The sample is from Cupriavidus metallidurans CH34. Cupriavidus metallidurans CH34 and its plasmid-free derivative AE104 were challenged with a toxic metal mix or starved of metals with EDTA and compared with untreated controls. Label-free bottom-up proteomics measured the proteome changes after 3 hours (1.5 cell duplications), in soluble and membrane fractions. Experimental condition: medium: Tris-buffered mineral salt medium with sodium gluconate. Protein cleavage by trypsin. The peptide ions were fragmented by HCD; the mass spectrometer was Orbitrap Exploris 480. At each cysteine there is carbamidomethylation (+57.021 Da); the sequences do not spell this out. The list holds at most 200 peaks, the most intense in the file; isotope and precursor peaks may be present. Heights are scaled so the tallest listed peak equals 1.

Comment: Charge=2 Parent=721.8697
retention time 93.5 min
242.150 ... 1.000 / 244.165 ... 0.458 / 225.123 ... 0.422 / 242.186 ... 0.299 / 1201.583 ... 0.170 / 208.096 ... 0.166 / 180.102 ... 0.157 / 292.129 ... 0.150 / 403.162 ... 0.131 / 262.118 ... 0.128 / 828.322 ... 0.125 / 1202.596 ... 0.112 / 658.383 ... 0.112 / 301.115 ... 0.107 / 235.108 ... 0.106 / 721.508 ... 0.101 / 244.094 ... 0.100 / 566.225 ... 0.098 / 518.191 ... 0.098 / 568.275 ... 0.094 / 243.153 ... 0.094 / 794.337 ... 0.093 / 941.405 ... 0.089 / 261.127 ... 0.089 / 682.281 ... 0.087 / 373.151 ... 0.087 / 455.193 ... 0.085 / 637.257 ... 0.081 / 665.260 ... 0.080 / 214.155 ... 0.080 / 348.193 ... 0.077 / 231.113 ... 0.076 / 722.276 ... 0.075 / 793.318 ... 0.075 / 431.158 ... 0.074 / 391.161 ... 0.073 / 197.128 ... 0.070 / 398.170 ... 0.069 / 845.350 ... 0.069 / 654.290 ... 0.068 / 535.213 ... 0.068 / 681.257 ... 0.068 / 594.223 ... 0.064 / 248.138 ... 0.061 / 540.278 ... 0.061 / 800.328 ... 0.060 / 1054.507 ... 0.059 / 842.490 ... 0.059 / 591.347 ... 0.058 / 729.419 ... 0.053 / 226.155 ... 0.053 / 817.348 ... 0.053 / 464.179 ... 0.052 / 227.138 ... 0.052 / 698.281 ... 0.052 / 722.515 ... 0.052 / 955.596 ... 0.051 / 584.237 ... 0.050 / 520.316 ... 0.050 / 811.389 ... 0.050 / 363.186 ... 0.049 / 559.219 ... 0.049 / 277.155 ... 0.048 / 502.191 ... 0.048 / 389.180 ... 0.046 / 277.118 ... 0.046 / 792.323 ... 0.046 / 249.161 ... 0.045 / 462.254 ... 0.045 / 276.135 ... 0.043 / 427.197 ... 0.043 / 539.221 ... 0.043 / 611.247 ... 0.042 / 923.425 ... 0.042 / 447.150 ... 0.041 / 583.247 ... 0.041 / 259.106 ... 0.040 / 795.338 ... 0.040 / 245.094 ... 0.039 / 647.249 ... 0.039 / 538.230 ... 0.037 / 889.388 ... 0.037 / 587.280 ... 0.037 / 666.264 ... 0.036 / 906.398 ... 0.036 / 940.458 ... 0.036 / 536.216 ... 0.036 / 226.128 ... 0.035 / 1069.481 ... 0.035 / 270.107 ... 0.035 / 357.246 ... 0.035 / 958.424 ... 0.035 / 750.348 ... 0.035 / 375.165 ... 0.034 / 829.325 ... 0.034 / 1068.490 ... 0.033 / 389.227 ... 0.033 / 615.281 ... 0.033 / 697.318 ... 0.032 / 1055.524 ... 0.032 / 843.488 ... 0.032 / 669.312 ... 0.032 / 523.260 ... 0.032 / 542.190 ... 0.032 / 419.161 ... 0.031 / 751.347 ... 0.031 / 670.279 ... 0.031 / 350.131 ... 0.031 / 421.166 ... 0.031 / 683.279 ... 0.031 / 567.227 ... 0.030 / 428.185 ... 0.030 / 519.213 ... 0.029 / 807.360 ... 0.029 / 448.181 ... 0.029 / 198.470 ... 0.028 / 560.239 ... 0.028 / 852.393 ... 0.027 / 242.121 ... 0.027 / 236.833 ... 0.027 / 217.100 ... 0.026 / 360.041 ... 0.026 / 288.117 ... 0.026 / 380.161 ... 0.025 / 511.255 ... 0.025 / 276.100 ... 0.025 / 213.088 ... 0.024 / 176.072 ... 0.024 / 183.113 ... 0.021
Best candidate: LQFNEGYAYLKP
Confidence: secure
Mods: none
Elemental formula: C69H99N15O19
Monoisotopic mass: 1441.7242 Da
Mass error: +0.5 ppm
Intensity explained: 40%
Bond coverage: 7 of 11
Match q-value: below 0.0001
Protein match: Uncharacterized protein (Rmet_3421, Q1LHT3)
Protein positions: 141-152
Identified fragments: 244.165: y2, 357.246: y3, 520.316: y4, 591.347: y5, 940.458: y8, 1054.507: y9, 1201.583: y10, 242.150: b2, 852.393: b7, 923.425: b8, 226.155: y2-H2O, 227.138: y2-NH3, 225.123: b2-NH3, 615.281: b5-NH3, 906.398: b8-NH3, 1068.490: b9-H2O, 214.155: a2, 292.129: internal GYA, 301.115: internal NEG, 348.193: internal AYL, 350.131: internal EGY, 373.151: internal FNE-H2O, 391.161: internal FNE, 398.170: internal YAY, 448.181: internal FNEG, 455.193: internal GYAY, 464.179: internal NEGY, 511.255: internal YAYL, 226.128: b2-NH3+i, 243.153: b2+i, 1202.596: y10+i